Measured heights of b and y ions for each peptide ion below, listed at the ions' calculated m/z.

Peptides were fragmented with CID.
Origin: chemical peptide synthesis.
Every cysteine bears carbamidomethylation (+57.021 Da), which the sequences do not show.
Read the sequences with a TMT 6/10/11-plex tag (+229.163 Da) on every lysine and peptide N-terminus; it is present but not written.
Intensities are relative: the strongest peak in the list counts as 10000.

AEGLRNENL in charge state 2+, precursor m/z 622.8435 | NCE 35
```
[246.145, 200] y2
[301.207, 1000] b1
[378.732, 1400] b5 2+
[379.711, 100] y6 2+
[430.250, 2800] b2
[435.753, 1700] b6 2+
[487.271, 900] b3
[500.275, 4700] b7 2+
[557.296, 10000] b8 2+
[600.355, 2600] b4
[645.331, 400] y5
[756.457, 500] b5
[758.416, 200] y6
[815.437, 3000] y7
[944.480, 1200] y8
[999.542, 200] b7
```

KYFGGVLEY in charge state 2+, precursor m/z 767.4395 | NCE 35
```
[477.794, 300] b4 2+
[506.305, 1600] b5 2+
[555.839, 4099] b6 2+
[587.428, 300] b1
[612.381, 3401] b7 2+
[676.903, 10000] b8 2+
[750.491, 300] b2
[897.560, 300] b3
[954.581, 200] b4
[1011.603, 200] b5
[1110.671, 700] b6
[1223.755, 300] b7
```

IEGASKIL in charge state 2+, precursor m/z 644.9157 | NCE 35
```
[343.254, 1801] b1
[345.242, 100] y4 2+
[472.297, 3301] b2
[473.792, 1400] y7 2+
[522.826, 7100] b6 2+
[529.318, 1200] b3
[579.368, 10000] b7 2+
[600.355, 1500] b4
[602.444, 800] y3
[687.387, 600] b5
[689.476, 1100] y4
[760.513, 700] y5
[817.534, 3899] y6
[946.577, 4199] y7
```

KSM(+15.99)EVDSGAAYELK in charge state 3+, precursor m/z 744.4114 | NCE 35
```
[376.276, 2400] y1
[411.251, 200] b3 2+
[475.773, 1600] b4 2+
[489.360, 4500] y2
[490.784, 700] y7 2+
[525.307, 1200] b5 2+
[534.300, 100] y8 2+
[582.820, 6602] b6 2+
[587.428, 300] b1
[618.402, 3799] y3
[626.336, 1300] b7 2+
[641.348, 100] y10 2+
[654.847, 1500] b8 2+
[674.460, 200] b2
[690.366, 8501] b9 2+
[705.869, 300] y11 2+
[725.884, 10000] b10 2+
[781.466, 4500] y4
[807.416, 3201] b11 2+
[852.503, 2900] y5
[871.937, 2600] b12 2+
[923.540, 900] y6
[928.479, 2400] b13 2+
[950.538, 100] b4
[980.561, 1000] y7
[1049.607, 100] b5
[1067.593, 3999] y8
[1164.633, 300] b6
[1182.620, 800] y9
[1281.689, 400] y10
[1308.687, 100] b8
[1379.724, 100] b9
[1410.731, 100] y11
[1450.761, 200] b10
```

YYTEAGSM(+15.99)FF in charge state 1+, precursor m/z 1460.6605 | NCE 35
```
[556.297, 2300] b2
[657.345, 2800] b3
[675.281, 200] y6
[786.387, 10000] b4
[804.323, 100] y7
[857.424, 8799] b5
[905.371, 200] y8
[914.446, 5601] b6
[1001.478, 9502] b7
[1068.434, 700] y9
[1148.513, 5898] b8
[1295.582, 8999] b9
```

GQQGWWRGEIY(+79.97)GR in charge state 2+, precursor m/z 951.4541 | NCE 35
```
[287.192, 200] b1
[387.663, 700] y6 2+
[415.250, 2200] b2
[475.170, 2100] y3
[543.309, 3101] b3
[564.799, 600] b7 2+
[588.254, 6401] y4
[600.330, 1899] b4
[651.793, 400] y9 2+
[657.831, 4500] b9 2+
[680.303, 600] y10 2+
[714.373, 3501] b10 2+
[717.297, 800] y5
[744.333, 400] y11 2+
[774.318, 10000] y6
[786.410, 6401] b5
[808.362, 1500] y12 2+
[835.888, 1600] b11 2+
[864.398, 5601] b12 2+
[930.419, 3799] y7
[972.489, 2900] b6
[1116.499, 2400] y8
[1128.590, 6899] b7
[1185.611, 1300] b8
[1302.578, 1000] y9
[1314.654, 8398] b9
[1359.599, 2100] y10
[1427.738, 3000] b10
[1487.658, 700] y11
[1615.717, 200] y12
[1670.768, 300] b11
[1727.789, 1100] b12
```